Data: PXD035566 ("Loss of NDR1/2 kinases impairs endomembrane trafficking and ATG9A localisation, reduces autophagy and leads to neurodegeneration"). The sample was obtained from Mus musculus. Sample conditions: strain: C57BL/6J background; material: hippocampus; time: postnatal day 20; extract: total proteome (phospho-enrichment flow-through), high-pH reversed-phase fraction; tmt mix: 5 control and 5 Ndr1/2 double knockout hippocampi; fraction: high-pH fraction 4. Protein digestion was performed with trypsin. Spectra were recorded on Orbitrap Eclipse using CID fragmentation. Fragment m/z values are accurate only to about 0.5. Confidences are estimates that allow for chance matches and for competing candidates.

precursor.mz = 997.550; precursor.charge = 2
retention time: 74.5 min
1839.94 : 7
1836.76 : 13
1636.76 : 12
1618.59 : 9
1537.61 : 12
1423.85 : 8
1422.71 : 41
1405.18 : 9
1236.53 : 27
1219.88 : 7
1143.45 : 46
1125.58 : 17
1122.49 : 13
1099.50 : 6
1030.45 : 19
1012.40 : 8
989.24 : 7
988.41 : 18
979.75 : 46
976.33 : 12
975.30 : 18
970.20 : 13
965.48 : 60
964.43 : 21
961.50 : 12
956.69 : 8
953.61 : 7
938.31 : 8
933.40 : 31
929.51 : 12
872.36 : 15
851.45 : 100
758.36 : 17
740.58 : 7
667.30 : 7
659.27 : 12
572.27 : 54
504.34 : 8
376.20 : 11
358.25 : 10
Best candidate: [TMT6plex]-QVDSVNGTLPSYQK[TMT6plex]
Chance of being right: 0.99
Modifications: a TMT 6/10/11-plex tag on the N-terminus and a TMT 6/10/11-plex tag on K14
Molecular formula: C82[13C]8H146N20[15N]2O28
Theoretical neutral mass: 1993.0886 Da
Intensity explained: 63%
Cleavages seen: 12 of 13
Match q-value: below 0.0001
Order taken from the database: P10-S11
Identified fragments: [(358.25, "b1"), (376.20, "y1"), (504.34, "y2"), (572.27, "b3"), (659.27, "b4"), (667.30, "y3"), (758.36, "b5"), (851.45, "y5"), (872.36, "b6"), (929.51, "b7"), (964.43, "y6"), (988.41, "prec-H2O++"), (1012.40, "b8-H2O"), (1030.45, "b8"), (1122.49, "y8"), (1125.58, "b9-H2O"), (1143.45, "b9"), (1236.53, "y9"), (1422.71, "y11"), (1423.85, "y11 isotope"), (1537.61, "y12"), (1636.76, "y13")]